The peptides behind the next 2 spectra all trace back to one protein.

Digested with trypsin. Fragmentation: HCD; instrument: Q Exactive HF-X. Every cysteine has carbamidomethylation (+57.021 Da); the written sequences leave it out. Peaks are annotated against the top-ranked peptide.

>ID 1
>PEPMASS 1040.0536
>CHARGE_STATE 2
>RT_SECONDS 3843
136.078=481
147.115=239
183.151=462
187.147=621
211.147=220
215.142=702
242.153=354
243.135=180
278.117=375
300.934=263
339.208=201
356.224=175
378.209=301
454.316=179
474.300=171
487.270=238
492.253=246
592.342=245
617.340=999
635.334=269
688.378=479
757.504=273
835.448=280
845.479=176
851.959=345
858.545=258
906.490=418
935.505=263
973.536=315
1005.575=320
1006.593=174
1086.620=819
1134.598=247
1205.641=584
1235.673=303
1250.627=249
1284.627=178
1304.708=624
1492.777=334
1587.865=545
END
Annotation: 617.340 y5; 215.142 b2; 1304.708 y12; 187.147 a2; 1205.641 y11; 1587.865 y15; 136.078 imm(Y); 688.378 y6; 183.151 internal PI-CO; 906.490 y8; 278.117 internal YN; 378.209 b3; 835.448 y7; 1134.598 y10; 492.253 b4; 147.115 y1; 211.147 internal PI; 243.135 internal IE
Suggested sequence: TLYNPSVVAEVAFAPIEMK (0.99)

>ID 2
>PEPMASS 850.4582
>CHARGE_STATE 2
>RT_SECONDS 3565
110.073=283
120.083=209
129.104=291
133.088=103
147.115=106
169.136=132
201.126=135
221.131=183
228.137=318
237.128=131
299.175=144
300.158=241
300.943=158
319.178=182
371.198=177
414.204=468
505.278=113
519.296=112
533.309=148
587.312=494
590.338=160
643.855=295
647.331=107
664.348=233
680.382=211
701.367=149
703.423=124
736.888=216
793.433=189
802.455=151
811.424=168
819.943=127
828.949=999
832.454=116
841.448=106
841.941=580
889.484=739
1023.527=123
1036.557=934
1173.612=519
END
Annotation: 1036.557 y10; 889.484 y9; 841.941 parent-NH3^2; 1173.612 y11; 587.312 y11^2; 414.204 b4; 228.137 b2; 643.855 y12^2; 110.073 imm(H); 300.158 internal LAD; 664.348 b6; 736.888 y14^2; 120.083 imm(F); 793.433 y15^2; 319.178 y3; 371.198 internal GEIA; 811.424 b7; 590.338 y6; 701.367 y13^2; 299.175 b3; 201.126 internal TV; 703.423 y7; 832.454 y8; 519.296 y5; 841.448 parent-H2O^2
Suggested sequence: [Carbamyl]-ALADLHFGEIATVSGR (0.85)

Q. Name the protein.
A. 2,3-bisphosphoglycerate-independent phosphoglycerate mutase (gpmI, A0AAW9K1F3, Carnobacterium maltaromaticum).

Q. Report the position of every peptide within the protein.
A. ALADLHFGEIATVSGR (170-185), TLYNPSVVAEVAFAPIEMK (294-312).

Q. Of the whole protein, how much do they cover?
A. Coverage 7% (35/509 residues).